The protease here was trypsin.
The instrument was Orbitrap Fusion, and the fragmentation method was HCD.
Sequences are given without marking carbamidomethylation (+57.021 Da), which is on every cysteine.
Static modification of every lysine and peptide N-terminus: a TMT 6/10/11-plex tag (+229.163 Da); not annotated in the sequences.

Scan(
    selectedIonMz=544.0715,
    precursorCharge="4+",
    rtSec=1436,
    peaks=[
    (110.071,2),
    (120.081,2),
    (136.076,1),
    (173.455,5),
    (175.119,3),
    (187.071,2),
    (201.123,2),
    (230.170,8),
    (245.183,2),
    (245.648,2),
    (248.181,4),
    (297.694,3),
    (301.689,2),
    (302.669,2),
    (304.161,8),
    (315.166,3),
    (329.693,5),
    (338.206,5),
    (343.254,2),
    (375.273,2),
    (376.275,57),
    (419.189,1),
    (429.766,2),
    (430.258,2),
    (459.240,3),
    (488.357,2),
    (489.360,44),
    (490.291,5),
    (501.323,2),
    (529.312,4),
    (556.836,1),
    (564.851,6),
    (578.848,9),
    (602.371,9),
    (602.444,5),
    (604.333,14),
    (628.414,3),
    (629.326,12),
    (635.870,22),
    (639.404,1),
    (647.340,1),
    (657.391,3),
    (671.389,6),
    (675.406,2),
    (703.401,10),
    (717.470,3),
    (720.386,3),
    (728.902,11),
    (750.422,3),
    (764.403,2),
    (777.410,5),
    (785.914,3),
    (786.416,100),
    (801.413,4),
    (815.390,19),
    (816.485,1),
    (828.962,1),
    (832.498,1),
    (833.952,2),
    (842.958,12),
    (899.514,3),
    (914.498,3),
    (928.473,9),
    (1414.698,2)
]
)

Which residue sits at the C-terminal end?
K, lysine.

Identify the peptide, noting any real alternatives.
{"SLATTRPTVNADDLLK": "99%"}

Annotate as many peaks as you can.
[(786.416, "b13++"), (376.275, "y1"), (489.360, "y2"), (635.870, "b10++"), (842.958, "b14++"), (728.902, "b12++"), (578.848, "b9++"), (602.371, "b4"), (230.170, "tag ion"), (671.389, "b11++"), (777.410, "b13-H2O++"), (602.444, "y3"), (529.312, "b8++"), (717.470, "y4"), (315.166, "internal-TVN"), (720.386, "b12-NH3++"), (245.183, "y2++"), (201.123, "internal-TV"), (501.323, "b3"), (187.071, "internal-AD"), (833.952, "b14-H2O++"), (832.498, "y5")]